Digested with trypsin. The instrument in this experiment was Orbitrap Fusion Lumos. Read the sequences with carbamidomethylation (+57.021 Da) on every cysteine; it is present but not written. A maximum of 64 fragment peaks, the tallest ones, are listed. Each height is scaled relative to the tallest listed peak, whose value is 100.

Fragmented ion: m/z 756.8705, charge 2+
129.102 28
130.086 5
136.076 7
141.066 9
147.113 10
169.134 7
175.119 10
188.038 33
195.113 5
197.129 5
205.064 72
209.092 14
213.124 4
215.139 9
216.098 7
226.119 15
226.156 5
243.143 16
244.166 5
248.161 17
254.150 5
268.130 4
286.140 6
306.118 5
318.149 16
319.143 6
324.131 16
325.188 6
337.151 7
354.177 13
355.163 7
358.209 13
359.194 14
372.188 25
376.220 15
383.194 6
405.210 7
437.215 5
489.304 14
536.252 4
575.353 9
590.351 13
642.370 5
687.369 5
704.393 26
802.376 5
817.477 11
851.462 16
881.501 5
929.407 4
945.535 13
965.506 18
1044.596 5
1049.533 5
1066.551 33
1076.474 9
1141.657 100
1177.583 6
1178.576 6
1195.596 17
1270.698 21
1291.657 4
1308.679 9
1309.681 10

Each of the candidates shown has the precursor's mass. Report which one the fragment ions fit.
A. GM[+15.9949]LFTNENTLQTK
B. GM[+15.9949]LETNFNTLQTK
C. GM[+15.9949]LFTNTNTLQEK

B, GM[+15.9949]LETNFNTLQTK. Matched b and y ions: 10 for A, 13 for B and 5 for C.

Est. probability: 99%
Annotation:
b2	205.064
y9	1066.551
y1-18	129.102
y6	704.393
y8	965.506
y2	248.161
y10	1195.596
y7	851.462
b3	318.149
y3	376.220
y3-17	359.194
y4	489.304
y3-18	358.209
y5	590.351
y1	147.113
y11 iso1	1309.681
y11	1308.679
b2-64	141.066
int TL	215.139
int TN	216.098
y10-17	1178.576
y10-18	1177.583
b4-64	383.194
b3-64	254.150
y6-17	687.369
y9-17	1049.533
int TL-18	197.129
y1-17	130.086
y11-17	1291.657